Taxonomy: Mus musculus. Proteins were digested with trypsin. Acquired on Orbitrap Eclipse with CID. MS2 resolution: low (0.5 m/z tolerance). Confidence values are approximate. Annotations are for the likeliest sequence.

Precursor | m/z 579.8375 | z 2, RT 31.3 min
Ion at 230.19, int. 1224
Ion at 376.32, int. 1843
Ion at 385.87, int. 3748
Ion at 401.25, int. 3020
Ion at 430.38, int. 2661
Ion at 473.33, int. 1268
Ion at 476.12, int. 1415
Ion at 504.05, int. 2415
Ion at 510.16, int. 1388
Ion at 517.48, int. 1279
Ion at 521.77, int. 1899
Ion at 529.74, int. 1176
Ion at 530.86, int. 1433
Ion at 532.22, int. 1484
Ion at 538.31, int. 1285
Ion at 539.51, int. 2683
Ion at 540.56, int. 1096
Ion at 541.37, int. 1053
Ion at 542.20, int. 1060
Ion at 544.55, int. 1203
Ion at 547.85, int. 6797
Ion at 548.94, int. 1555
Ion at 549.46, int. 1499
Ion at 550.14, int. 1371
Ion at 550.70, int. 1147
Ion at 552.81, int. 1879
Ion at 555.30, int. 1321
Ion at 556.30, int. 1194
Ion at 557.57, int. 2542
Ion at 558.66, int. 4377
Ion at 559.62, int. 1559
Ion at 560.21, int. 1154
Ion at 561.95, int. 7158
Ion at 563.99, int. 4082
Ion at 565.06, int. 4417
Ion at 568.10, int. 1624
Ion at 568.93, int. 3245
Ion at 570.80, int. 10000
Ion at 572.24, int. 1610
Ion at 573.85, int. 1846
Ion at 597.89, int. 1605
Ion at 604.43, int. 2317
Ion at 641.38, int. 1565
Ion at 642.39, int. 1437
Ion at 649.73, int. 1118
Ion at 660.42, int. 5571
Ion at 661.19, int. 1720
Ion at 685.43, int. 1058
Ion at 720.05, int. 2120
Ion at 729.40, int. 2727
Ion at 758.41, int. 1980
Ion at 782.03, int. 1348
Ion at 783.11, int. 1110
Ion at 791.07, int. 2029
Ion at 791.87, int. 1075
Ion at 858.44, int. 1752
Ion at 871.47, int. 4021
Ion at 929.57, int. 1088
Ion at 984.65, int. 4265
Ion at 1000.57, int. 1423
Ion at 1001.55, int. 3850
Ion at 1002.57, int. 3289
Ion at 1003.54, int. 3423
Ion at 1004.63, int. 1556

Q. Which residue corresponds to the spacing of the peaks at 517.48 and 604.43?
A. The spacing of 86.95 matches serine (S), whose residue mass is 87.03.

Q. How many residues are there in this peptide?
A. Residue count: 9.

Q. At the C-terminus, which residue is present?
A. Arginine (R).

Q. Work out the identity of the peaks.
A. 401.25 is y3 +LLR; 555.30 is y5 +PG; 729.40 is y7 +SS; 858.44 is y8 +E; 430.38 is b2 +(tmt)-AE; 517.48 is b3 +S; 604.43 is b4 +S; 758.41 is b6 +PG; 871.47 is b7 +L; 984.65 is b8 +L; 538.31 is y5-NH3; 570.80 is precursor-H2O++

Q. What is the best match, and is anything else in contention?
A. (tmt)-AESSPGLLR (0.99)

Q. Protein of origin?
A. Retinoic acid-induced protein 1 (Rai1, Q61818), residues 1239 to 1247.

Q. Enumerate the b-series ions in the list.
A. b2, b3, b4, b6, b7 and b8.

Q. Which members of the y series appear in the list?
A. y3, y5, y7 and y8.

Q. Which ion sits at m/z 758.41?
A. m/z 758.41 is due to b6, that is, the first 6 residues (AESSPG), charge 1+.